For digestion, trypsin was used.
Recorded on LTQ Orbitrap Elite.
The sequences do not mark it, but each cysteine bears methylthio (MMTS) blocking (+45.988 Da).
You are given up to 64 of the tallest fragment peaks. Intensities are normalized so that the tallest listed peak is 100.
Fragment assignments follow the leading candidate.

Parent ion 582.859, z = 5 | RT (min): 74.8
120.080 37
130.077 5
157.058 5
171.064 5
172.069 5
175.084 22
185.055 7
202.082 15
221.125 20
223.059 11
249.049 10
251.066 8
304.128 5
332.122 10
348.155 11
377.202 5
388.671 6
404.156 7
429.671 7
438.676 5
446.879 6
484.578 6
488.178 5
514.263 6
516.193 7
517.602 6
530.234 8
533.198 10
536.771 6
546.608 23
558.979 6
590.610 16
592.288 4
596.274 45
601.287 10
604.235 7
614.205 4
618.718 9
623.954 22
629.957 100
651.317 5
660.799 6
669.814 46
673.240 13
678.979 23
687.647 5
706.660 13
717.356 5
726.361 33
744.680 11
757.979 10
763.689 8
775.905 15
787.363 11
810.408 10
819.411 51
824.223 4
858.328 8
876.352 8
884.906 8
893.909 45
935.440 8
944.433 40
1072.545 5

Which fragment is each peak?
377.202 y3 | 514.263 y4 | 651.317 y5 | 536.771 y9^2 | 601.287 y10^2 | 669.814 y11^2 | 446.879 y11^3 | 726.361 y12^2 | 484.578 y12^3 | 517.602 y13^3 | 819.411 y14^2 | 546.608 y14^3 | 893.909 y15^2 | 596.274 y15^3 | 944.433 y16^2 | 629.957 y16^3 | 678.979 y17^3 | 202.082 b2 | 404.156 b3 | 533.198 b4 | 604.235 b5 | 876.352 b8 | 592.288 y10-18^2 | 717.356 y12-18^2 | 810.408 y14-18^2 | 884.906 y15-18^2 | 185.055 b2-17 | 858.328 b8-18 | 304.128 internal W[Oxidation]E-28 | 332.122 internal W[Oxidation]E | 120.080 imm(F)

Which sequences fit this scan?
SNW[Oxidation]EAGNTFTCSVLHEGLHNHHTEK (prob. 90%)

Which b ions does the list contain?
b2, b3, b4, b5 and b8.

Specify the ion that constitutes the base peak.
The ion at m/z 629.957 is y16^3, corresponding to the last 16 residues (TCSVLHEGLHNHHTEK), charge 3+.

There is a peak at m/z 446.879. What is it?
The ion y11^3 gives the peak at m/z 446.879; it corresponds to the last 11 residues (HEGLHNHHTEK), charge 3+.